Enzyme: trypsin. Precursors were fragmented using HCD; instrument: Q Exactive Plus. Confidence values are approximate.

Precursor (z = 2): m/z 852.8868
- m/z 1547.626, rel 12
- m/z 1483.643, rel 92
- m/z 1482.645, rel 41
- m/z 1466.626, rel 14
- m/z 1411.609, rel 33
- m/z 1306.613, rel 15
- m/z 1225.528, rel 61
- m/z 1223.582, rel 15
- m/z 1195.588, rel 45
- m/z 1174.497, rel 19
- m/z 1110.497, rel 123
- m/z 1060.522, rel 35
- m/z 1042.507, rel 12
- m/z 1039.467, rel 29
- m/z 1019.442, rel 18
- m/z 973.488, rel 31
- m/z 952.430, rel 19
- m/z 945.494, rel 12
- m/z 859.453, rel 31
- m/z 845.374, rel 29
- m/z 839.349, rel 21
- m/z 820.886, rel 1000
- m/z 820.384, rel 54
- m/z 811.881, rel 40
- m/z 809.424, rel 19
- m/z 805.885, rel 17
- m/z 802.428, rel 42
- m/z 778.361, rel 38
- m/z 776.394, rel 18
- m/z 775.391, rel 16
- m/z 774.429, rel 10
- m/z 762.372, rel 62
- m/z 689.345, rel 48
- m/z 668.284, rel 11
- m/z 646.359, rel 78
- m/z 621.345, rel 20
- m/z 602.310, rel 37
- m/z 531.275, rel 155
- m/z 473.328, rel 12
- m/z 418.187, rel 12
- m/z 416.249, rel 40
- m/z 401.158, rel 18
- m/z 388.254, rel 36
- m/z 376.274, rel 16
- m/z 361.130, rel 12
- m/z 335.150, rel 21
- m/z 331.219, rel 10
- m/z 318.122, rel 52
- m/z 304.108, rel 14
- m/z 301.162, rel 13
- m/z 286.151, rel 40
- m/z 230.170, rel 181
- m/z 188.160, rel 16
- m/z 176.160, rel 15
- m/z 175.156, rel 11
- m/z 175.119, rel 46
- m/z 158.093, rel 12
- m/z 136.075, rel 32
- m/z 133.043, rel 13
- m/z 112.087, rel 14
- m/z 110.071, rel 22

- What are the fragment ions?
  Imm-R-NH3 112.087
Imm-C(cam) 133.043
Imm-Y 136.075
y1-NH3 158.093
y1 175.119
tag ion 230.170
y2-NH3 318.122
y2 335.150
a1 388.254
b1 416.249
y3-CH4SO 418.187
b2 531.275
b3 602.310
y5-CH4SO 668.284
b4 689.345
a5 774.429
b5 802.428
p-CH4SO 2+ 820.886
y7-CH4SO 839.349
b6 859.453
a7 945.494
y8-CH4SO 952.430
b7 973.488
y9-CH4SO 1039.467
b8-H2O 1042.507
b8 1060.522
y10-CH4SO 1110.497
y10 1174.497
a9 1195.588
b9 1223.582
y11-CH4SO 1225.528

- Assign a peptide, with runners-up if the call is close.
  1. (+229.16)-WDASLGNSYM(+15.99)C(+57.02)R (confidence 0.99)

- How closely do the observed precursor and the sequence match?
  Computed m/z 852.8872, giving -0.5 ppm error.

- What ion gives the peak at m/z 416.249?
  The peak at m/z 416.249 comes from b1, that is, the first residue (W), charge 1+.